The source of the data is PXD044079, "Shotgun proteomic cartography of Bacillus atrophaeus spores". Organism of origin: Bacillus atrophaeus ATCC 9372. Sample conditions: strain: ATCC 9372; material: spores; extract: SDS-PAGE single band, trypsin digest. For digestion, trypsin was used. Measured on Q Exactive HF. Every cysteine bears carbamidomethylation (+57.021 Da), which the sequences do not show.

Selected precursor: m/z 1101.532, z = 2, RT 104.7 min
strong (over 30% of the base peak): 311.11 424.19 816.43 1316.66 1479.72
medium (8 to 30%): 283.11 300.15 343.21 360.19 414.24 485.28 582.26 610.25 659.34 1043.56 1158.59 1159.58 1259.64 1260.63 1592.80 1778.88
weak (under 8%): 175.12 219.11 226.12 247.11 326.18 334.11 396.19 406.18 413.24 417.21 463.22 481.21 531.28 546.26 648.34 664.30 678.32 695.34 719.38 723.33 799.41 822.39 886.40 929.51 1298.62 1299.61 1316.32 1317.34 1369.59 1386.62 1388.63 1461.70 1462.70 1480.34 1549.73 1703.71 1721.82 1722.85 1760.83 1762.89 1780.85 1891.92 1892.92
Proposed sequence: M[+15.9949]YLGEIYGTDNIPAYAAPAR
Probability: 0.99
PTMs: oxidation on M1; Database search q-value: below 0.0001
Ion assignments: 175.12 -> y1, 343.21 -> y3, 414.24 -> y4, 485.28 -> y5, 648.34 -> y6, 719.38 -> y7, 816.43 -> y8, 929.51 -> y9, 1043.56 -> y10, 1158.59 -> y11, 1259.64 -> y12, 1316.66 -> y13, 1479.72 -> y14, 1592.80 -> y15, 1721.82 -> y16, 1778.88 -> y17, 1891.92 -> y18, 311.11 -> b2, 424.19 -> b3, 481.21 -> b4, 610.25 -> b5, 723.33 -> b6, 886.40 -> b7, 1386.62 -> b12, 326.18 -> y3-NH3, 799.41 -> y8-NH3, 1298.62 -> y13-H2O, 1299.61 -> y13-NH3, 1461.70 -> y14-H2O, 1462.70 -> y14-NH3, 1760.83 -> y17-H2O, 247.11 -> b2-CH4SO, 360.19 -> b3-CH4SO, 406.18 -> b3-H2O, 417.21 -> b4-CH4SO, 546.26 -> b5-CH4SO, 659.34 -> b6-CH4SO, 1369.59 -> b12-NH3, 283.11 -> a2, 396.19 -> a3, 582.26 -> a5, 695.34 -> a6, 300.15 -> internal LGE, 413.24 -> internal LGEI, 463.22 -> internal YLGE, 1892.92 -> y18 iso1